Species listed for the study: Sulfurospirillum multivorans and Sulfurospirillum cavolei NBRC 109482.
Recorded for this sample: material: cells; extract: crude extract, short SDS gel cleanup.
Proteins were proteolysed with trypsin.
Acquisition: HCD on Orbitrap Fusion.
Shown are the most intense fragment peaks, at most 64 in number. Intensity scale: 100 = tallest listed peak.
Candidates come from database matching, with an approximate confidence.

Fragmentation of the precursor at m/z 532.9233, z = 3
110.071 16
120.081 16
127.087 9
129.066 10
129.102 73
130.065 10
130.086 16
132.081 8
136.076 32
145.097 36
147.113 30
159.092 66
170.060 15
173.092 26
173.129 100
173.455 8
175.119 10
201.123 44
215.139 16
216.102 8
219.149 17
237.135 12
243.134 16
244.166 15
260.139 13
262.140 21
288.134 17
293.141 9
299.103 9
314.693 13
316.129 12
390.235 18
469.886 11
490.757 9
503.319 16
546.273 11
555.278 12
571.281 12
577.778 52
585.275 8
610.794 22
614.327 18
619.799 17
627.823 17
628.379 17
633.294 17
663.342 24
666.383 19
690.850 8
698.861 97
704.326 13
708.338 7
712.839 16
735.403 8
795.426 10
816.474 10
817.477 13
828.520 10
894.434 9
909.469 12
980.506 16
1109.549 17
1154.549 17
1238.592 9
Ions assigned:
ion	m/z
y1 +K	147.113
y2 +D	262.140
y3 +K	390.235
y4 +I	503.319
y5 +Y	666.383
y6 +E	795.426
y7 +N	909.469
y8 +A	980.506
y8(2+)	490.757
y9 +E	1109.549
y9(2+)	555.278
y10 +E	1238.592
y10(2+)	619.799
y11(2+) +W	712.839
b2 +AT	173.092
y1-H2O	129.102
y1-NH3	130.086
y9-H2O(2+)	546.273
y10-H2O(2+)	610.794
y11-NH3(2+)	704.326
a2	145.097
Imm-Y	136.076
Imm-W	159.092
Top hit: ATWEEANEYIKDK (confidence 99%)
PTMs: none | Chemical formula: C71H105N17O25 | Monoisotopic mass: 1595.7468 Da | Error: +0.8 ppm | Matched intensity: 40% | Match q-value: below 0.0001 | Neutral mass: 1595.748 Da | Order not shown by the fragments: A1-T2